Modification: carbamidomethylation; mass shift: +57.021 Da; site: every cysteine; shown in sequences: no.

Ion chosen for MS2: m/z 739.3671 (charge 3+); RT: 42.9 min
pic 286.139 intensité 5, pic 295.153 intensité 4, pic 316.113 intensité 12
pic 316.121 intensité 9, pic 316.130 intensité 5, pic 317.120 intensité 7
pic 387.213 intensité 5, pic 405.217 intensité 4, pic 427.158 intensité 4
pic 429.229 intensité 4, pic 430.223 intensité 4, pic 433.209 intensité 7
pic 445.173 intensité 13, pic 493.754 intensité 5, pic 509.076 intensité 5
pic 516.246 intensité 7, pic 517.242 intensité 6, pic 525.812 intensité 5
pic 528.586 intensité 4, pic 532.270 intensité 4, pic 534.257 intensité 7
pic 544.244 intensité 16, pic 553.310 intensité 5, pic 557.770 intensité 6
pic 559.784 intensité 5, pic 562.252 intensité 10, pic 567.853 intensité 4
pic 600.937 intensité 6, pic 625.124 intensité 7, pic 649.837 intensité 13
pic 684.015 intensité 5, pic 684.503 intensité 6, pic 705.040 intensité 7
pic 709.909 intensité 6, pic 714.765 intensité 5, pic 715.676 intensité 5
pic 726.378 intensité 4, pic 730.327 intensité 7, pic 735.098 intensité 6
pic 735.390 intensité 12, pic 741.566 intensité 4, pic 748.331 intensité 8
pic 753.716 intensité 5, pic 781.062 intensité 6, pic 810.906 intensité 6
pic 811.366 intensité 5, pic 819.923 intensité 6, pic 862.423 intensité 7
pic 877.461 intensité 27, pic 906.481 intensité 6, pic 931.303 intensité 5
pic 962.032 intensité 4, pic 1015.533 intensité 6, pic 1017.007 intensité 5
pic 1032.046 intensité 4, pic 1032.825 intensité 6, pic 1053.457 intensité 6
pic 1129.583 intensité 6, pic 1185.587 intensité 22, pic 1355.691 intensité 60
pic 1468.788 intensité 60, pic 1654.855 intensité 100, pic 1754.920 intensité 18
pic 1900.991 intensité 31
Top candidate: EGEFVWIGLAEPDEAELRR, 99%
Theoretical neutral mass: 2215.0909 Da
Mass error: -5.2 ppm
Matched intensity: 61%
Bond coverage: 10 of 18
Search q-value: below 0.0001
Protein: Magnesium and cobalt transport protein CorA (CCNA_03285, A0A0H3CBZ0)
Residues: 30-48
Measured neutral mass: 2215.079 Da
Fragment ions: b3 = 316.113, y6++ = 387.213, int(GEFV) = 433.209, b4-H2O = 445.173, a5 = 534.257, b5-H2O = 544.244, y9++ = 557.770, b5 = 562.252, y11++ = 649.837, y13-NH3++ = 726.378, b6-H2O = 730.327, b6 = 748.331, y15++ = 877.461, y17++ = 1015.533, y10 = 1185.587, y12 = 1355.691, y13 = 1468.788, y14 = 1654.855, y16 = 1900.991

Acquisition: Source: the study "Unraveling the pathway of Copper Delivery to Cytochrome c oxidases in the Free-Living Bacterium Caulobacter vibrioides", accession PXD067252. Sample organism: Caulobacter vibrioides NA1000. Experimental condition: strain: NA1000; material: whole cells. For digestion, trypsin was used. MS/MS acquired on timsTOF Pro.